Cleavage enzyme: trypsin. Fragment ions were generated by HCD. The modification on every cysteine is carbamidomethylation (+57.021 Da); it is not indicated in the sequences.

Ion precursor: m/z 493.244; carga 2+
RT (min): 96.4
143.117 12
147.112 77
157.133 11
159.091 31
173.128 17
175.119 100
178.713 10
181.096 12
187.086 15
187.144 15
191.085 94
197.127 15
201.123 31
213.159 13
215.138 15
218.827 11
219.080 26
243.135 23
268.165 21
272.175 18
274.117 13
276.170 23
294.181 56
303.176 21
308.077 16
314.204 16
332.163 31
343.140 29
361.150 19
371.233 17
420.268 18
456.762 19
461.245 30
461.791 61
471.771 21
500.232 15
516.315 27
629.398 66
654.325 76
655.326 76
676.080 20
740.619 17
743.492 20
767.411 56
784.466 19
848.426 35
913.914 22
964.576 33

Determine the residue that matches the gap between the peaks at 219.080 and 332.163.
It works out to 113.083, which fits leucine or isoleucine (L/I) (residue mass 113.084).

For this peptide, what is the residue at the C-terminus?
The residue is lysine (K).

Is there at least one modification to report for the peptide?
Modified: yes (oxidation on M1).

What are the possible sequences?
M(+15.99)AISSWFK (0.98)

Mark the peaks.
147.112 [y(1)], 159.091 [W immonium], 191.085 [a(2)], 219.080 [b(2)], 268.165 [b(3)-CH4SO], 276.170 [y(2)-H2O], 294.181 [y(2)], 332.163 [b(3)], 343.140 [int(SSW-H2O)], 361.150 [int(SSW)], 461.245 [precursor-CH4SO 2+], 654.325 [y(5)], 767.411 [y(6)]

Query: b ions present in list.
b2 and b3.

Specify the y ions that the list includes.
y1, y2, y5 and y6.

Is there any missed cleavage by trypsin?
Missed sites: 0.